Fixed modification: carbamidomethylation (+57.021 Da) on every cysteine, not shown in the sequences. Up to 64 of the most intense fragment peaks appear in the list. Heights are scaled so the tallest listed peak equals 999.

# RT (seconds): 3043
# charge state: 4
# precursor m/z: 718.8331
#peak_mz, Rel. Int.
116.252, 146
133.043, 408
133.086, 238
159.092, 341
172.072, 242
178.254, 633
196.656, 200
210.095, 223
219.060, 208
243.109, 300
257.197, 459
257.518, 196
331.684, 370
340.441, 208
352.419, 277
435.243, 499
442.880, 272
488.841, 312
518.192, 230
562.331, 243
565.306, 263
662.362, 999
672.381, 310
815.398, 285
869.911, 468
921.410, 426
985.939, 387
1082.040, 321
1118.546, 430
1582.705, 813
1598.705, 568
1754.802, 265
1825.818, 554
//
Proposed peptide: IKDAMICAGASGVSSCM[+15.9949]GDSGGPLVCKK
P(correct): 60%
Alternatives: something else (confidence 40%)
Precursor neutral mass: 2871.303 Da
Annotation:
C(cam) immonium: 133.043
y2-H2O: 257.197
y3: 435.243
b6: 672.381
b11: 1118.546
y15: 1598.705
y17: 1754.802

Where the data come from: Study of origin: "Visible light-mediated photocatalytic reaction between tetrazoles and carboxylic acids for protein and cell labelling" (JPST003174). The digesting enzyme was trypsin. MS2 fragmentation method: HCD.